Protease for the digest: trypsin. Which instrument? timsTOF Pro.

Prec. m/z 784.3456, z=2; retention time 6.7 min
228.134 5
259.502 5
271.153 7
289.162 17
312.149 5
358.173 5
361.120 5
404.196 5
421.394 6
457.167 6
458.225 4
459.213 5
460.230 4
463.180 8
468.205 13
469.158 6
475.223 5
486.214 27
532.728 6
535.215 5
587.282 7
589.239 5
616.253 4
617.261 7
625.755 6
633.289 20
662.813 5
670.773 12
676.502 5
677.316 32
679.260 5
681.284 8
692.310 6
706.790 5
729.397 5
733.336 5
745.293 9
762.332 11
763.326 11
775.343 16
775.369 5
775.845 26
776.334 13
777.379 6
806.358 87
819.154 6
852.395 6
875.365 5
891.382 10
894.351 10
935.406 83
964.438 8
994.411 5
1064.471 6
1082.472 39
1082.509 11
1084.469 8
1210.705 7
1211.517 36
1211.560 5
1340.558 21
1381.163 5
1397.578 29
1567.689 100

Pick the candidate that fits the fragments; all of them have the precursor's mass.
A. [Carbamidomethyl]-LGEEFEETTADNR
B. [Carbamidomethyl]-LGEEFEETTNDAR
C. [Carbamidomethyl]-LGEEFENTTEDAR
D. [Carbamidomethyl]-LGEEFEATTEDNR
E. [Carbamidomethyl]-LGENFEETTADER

Option A: [Carbamidomethyl]-LGEEFEETTADNR. Match counts for b and y ions: 17 for A, 15 for B, 13 for C, 14 for D and 6 for E.

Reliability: probable
Fragment ions:
228.134 → b2
271.153 → y2-H2O
289.162 → y2
404.196 → y3
458.225 → a4
463.180 → GEEF internal
468.205 → y8++
475.223 → y4
486.214 → b4
532.728 → y9-H2O++
633.289 → b5
670.773 → y11++
677.316 → y6
762.332 → b6
775.343 → precursor-H2O++
775.845 → precursor-NH3++
806.358 → y7
891.382 → b7
935.406 → y8
1064.471 → y9-H2O
1082.472 → y9
1211.517 → y10
1340.558 → y11
1397.578 → y12
1567.689 → precursor